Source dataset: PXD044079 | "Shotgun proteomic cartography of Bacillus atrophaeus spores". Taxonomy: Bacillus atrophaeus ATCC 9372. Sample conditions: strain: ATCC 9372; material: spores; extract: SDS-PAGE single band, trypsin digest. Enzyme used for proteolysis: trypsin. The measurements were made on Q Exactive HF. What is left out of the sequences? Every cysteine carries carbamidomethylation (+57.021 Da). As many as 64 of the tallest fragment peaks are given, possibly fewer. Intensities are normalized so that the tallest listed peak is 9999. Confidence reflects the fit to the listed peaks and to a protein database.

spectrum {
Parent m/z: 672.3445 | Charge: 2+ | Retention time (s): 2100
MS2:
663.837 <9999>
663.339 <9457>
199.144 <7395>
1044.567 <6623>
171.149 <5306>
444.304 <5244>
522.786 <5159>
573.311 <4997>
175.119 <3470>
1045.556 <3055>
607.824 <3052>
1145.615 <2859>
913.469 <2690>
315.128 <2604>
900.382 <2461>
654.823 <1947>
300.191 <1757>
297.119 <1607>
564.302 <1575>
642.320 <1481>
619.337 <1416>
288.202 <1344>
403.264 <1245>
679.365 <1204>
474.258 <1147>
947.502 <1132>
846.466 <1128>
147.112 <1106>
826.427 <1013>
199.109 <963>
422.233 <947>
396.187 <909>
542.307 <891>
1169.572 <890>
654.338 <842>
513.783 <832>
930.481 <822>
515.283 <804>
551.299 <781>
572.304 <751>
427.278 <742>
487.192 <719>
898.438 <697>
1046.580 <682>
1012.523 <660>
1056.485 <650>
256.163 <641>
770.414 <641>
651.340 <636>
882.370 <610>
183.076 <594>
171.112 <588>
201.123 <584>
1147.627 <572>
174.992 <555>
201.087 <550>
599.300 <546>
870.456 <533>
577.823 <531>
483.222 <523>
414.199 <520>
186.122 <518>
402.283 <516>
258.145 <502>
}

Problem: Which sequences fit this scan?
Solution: EANVSFHDRLR
Conf.: 99%
Alternative assignments: -

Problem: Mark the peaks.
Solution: p-NH3++ 663.837, p-H2O++ 663.339, y3 444.304, y1 175.119, y10++ 607.824, y7-NH3 913.469, b3 315.128, b8 900.382, b3-H2O 297.119, y2 288.202, y5-NH3 679.365, y6-NH3 826.427, y6++ 422.233, b4-H2O 396.187, y4-NH3 542.307, b10 1169.572, y7 930.481, y8++ 515.283, y9++ 572.304, y3-NH3 427.278, SFHD internal 487.192, y8-NH3 1012.523, b9 1056.485, b8-H2O 882.370, b2-H2O 183.076, b2 201.087, b5-H2O 483.222, b4 414.199